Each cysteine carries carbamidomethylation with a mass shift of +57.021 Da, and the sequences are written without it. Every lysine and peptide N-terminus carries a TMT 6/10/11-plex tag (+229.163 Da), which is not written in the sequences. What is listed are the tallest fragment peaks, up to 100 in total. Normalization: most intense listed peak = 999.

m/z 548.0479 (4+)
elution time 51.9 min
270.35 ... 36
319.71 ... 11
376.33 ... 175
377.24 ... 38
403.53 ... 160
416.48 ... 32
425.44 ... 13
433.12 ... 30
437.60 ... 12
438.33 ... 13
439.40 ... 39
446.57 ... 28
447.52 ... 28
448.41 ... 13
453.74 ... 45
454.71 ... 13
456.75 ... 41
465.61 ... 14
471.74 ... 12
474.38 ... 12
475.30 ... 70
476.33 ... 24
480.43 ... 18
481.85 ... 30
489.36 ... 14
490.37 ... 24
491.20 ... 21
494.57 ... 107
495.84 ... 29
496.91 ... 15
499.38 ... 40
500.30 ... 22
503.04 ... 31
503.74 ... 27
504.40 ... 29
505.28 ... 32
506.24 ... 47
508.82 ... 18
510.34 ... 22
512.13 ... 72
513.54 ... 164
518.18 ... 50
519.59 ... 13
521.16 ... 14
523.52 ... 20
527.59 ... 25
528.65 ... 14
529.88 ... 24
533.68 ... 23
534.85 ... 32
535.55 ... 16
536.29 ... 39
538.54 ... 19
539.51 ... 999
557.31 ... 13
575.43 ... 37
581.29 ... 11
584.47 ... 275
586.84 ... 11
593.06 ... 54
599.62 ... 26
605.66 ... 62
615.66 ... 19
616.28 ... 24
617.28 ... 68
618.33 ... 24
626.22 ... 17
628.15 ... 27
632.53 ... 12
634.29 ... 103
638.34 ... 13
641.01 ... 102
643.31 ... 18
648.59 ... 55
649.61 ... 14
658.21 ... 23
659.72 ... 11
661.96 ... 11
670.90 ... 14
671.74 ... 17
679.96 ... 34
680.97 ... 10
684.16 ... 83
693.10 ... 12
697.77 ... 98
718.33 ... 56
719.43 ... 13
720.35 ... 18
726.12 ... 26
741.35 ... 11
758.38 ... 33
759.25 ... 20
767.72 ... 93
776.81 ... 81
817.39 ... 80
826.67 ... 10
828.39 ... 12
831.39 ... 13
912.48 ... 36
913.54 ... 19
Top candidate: EAGGNM[Oxidation]SIQFLGTVYK (very strong)
Modifications: oxidation on M6
Molecular formula: C92[13C]8H159N21[15N]2O29S
Mass error: +1.0 ppm
Intensity explained: 41%
Bonds covered: 6 of 15
Protein: Propionyl-CoA carboxylase alpha chain, mitochondrial (PCCA, P05165)
Protein positions: 620-635
Organism: Homo sapiens
Residues the ladder does not order: E1-N5, S7-L11, G12-T13
Fragment assignments: 376.33 y1, 377.24 y1+i, 403.53 b6^2, 494.57 b8-18^2, 539.51 y2, 658.21 b5, 684.16 y10-18^2, 697.77 b11^2, 767.72 b13-18^2, 776.81 b13^2, 817.39 b14-18^2 or b14-17^2

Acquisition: Organism(s): Homo sapiens. The sample: material: cells (streptavidin-enriched proximity-labeled proteins); genotype: doxycycline-inducible AT1R-APEX overexpression; extract: biotin-streptavidin enrichment; method: TMT multiplexed labeling, Orbitrap. Digestion protease: trypsin. Method used for fragmentation: CID. Low-resolution MS/MS; allow 0.5 m/z on fragment masses.